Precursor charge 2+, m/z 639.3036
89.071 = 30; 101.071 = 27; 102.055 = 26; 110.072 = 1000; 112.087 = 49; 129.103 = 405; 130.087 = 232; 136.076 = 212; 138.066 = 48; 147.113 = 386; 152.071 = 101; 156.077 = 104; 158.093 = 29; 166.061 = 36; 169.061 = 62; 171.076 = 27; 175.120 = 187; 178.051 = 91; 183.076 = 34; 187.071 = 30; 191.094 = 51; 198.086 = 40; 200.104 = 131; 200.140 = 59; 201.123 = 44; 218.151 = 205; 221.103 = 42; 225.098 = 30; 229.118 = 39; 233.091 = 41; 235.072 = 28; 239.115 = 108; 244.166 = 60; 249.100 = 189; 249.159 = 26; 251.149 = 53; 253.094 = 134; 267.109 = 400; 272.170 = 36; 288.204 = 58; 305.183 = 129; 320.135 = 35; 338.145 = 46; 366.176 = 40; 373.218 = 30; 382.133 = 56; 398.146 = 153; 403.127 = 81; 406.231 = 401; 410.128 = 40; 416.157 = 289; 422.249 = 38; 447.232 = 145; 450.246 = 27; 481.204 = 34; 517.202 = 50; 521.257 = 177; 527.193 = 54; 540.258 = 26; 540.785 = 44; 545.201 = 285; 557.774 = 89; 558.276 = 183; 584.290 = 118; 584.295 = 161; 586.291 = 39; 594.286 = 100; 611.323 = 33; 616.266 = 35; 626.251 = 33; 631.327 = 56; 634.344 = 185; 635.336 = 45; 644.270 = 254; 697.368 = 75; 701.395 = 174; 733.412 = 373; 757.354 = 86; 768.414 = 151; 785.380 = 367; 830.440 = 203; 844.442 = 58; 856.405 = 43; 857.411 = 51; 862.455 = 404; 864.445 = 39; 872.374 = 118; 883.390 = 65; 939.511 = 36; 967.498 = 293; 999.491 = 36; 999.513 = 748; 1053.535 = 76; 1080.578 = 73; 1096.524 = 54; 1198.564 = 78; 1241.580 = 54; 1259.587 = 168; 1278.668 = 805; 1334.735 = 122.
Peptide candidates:
1. YDHEVIDTSAK (99%)
Modified residues: none; Formula: C55H84N14O21; Monoisotopic mass: 1276.5935 Da; Mass error: -0.7 ppm; Bonds covered: 10 of 10; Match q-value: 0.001; From protein: Small ribosomal subunit protein uS10 (rpsJ, A0ABY3Z450); Residues: 13-23; Precursor neutral mass: 1276.593 Da; Order taken from the database: none
Peaks accounted for: 102.055: immonium E, 110.072: immonium H, 129.103: y1-H2O+, 130.087: y1-NH3+, 136.076: immonium Y, 147.113: y1+, 200.140: y2-H2O+, 201.123: y2-NH3+, 218.151: y2+, 225.098: DH-CO internal, 229.118: EV internal, 239.115: HE-CO internal, 249.100: HE-H2O internal, 253.094: DH internal, 267.109: HE internal, 305.183: y3+, 366.176: HEV internal, 398.146: b3-H2O+, 406.231: y4+, 416.157: b3+, 481.204: DHEV internal, 517.202: a4+, 521.257: y5+, 527.193: b4-H2O+, 545.201: b4+, 557.774: y10++, 634.344: y6+, 644.270: b5+, 733.412: y7+, 757.354: b6+, 844.442: y8-H2O+, 862.455: y8+, 872.374: b7+, 999.513: y9+, 1096.524: y10-H2O+

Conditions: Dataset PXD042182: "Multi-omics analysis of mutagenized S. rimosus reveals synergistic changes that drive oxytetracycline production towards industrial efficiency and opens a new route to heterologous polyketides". The biological material was derived from Streptomyces rimosus subsp. rimosus. Sample conditions: material: cells. Enzymatic digestion was performed using trypsin. Acquisition instrument: Q Exactive HF. These are deconvoluted peaks, so an ion of higher charge, the precursor included, can appear at its 1+ m/z.